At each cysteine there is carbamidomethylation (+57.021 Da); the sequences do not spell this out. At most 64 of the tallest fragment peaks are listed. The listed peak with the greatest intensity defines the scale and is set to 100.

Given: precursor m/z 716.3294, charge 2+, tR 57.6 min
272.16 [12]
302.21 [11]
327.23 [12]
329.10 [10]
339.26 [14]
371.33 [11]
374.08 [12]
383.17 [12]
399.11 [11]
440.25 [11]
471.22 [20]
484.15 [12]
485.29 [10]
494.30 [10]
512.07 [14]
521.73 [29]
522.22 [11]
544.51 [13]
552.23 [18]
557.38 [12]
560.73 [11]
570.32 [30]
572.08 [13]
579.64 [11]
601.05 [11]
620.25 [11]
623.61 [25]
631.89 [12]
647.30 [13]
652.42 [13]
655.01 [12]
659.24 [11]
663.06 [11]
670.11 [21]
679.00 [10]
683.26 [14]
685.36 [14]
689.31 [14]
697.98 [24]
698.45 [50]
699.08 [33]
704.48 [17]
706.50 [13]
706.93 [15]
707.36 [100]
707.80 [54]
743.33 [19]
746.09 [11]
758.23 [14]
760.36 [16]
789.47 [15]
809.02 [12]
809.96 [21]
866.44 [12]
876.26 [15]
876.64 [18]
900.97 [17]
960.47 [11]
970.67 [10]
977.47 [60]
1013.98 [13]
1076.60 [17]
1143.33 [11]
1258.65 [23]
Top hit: AAEAEAEAEAEAAAK (prob. 0.90)
Calculated mass: 1430.6525 Da; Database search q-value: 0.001; Species: Prymnesium parvum; Neutral mass: 1430.644 Da
Fragment assignments:
b3: 272.16
y5-H2O: 471.22
y7: 689.31
precursor-H2O++: 707.36
b8: 743.33
y8: 760.36
y10: 960.47
b12: 1143.33

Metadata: Source organism: Prymnesium parvum. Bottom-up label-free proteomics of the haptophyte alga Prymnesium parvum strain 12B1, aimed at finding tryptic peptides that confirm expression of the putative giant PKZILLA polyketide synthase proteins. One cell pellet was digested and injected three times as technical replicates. Digestion of the proteins employed trypsin. For these measurements the instrument was Orbitrap Fusion and fragmentation was done by CID. Fragment tolerance: 0.5 m/z.